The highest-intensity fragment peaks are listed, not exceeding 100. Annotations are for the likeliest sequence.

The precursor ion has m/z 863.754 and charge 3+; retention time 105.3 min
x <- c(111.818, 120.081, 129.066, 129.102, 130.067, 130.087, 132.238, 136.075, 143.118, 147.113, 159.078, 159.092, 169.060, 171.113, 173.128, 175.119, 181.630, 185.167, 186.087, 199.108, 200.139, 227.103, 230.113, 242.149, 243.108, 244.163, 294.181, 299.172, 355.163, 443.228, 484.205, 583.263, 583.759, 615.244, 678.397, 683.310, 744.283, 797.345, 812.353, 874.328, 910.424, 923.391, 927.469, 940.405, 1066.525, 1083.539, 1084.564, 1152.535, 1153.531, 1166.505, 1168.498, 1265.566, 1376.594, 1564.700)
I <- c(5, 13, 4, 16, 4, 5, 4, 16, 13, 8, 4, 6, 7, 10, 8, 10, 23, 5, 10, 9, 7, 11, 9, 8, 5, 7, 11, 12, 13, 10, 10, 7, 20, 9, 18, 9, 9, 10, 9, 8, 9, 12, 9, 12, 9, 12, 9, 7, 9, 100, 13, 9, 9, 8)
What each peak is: 120.081 [F immonium]; 129.066 [internal GA]; 129.102 [y1-H2O]; 130.087 [y1-NH3]; 143.118 [internal GI-CO]; 147.113 [y1]; 159.078 [internal TG]; 169.060 [b2-NH3]; 171.113 [internal GI]; 186.087 [b2]; 199.108 [internal PE-CO]; 227.103 [internal PE]; 230.113 [internal TGA]; 242.149 [internal IQ]; 243.108 [b3]; 294.181 [y2]; 299.172 [internal GIQ]; 355.163 [internal PEQ]; 484.205 [internal PEQE]; 583.759 [y9²⁺]; 615.244 [internal PEQEM]; 683.310 [y5]; 744.283 [internal PEQEME]; 797.345 [b9-NH3]; 812.353 [y6]; 910.424 [b10-NH3]; 923.391 [y7-NH3]; 927.469 [b10]; 940.405 [y7]; 1066.525 [b12-NH3]; 1083.539 [b12]; 1166.505 [y9]; 1265.566 [y10]; 1376.594 [y11-NH3]
Peptide call: GQGETGANVLVGIQVPEQEMEEFK
Assignment confidence: 0.90
Calculated monoisotopic mass: 2588.2428 Da
Matched intensity: 70%
Bonds covered: 11 of 23
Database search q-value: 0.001
Order taken from the database: G1-Q2, E4-L10, V11-G12, I13-Q14, P16-E17, M20-E22

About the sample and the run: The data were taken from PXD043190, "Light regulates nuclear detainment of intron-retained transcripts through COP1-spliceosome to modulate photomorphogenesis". Biological source: Arabidopsis thaliana. The sample: genotype: DCS3 overexpression (HA tag); treatment: immunoprecipitation bait DCS3 (HA tag). Enzyme: trypsin. Instrument used: Orbitrap Fusion. Fragmentation used: HCD.